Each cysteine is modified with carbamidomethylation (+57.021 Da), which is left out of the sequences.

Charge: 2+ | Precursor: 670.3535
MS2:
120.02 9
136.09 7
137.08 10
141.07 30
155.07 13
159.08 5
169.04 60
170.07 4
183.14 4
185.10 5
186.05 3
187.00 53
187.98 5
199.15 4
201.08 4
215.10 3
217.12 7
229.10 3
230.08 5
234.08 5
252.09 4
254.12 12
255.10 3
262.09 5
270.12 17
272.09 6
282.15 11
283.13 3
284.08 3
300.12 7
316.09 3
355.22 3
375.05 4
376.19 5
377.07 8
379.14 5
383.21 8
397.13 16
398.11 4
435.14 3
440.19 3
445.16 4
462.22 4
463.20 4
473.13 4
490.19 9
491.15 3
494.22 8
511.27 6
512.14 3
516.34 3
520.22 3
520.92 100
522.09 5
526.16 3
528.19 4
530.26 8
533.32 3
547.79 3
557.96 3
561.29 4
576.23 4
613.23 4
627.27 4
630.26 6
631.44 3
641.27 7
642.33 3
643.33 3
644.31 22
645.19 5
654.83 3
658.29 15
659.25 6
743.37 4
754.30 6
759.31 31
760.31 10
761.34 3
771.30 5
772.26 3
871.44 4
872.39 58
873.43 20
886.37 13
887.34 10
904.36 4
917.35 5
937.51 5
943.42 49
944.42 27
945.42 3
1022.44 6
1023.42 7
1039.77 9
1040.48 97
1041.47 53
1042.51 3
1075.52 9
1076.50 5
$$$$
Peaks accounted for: y1 at 155.07 | y2 at 270.12 | y3 at 383.21 | y4 at 530.26 | y5 at 644.31 | y6 at 759.31 | y7 at 872.39 | y8 at 943.42 | y9 at 1040.48 | y9²⁺ at 520.92 | b2 at 187.00 | b3 at 300.12 | b4 at 397.13 | y1-H2O at 137.08 | y2-H2O at 252.09 | y5-NH3 at 627.27 | y9-H2O at 1022.44 | y9-NH3 at 1023.42 | b2-H2O at 169.04 | b3-H2O at 282.15 | b4-H2O at 379.14 | a2 at 159.08 | a3 at 272.09 | a5 at 440.19 | immonium F at 120.02 | b4 M+1 at 398.11 | y5 M+1 at 645.19 | y6 M+1 at 760.31 | y7 M+1 at 873.43 | y8 M+1 at 944.42 | y9 M+1 at 1041.47
Shortlist: {"EGIPALDNFLDK(+8.01)": 0.99}
Formula: C54[13C]6H94N12[15N]2O20 | Calculated mass: 1338.6911 Da | Mass error: +1.0 ppm | Bond coverage: 10 of 11 | Protein's organism: Homo sapiens | Precursor neutral mass: 1338.692 Da

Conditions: This sample is of Homo sapiens origin. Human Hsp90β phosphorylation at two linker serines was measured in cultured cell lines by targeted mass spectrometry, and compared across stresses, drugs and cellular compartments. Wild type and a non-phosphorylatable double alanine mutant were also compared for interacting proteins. What were the spectra measured on? Orbitrap Fusion. Fragment masses are of low resolution, good to about 0.5 m/z.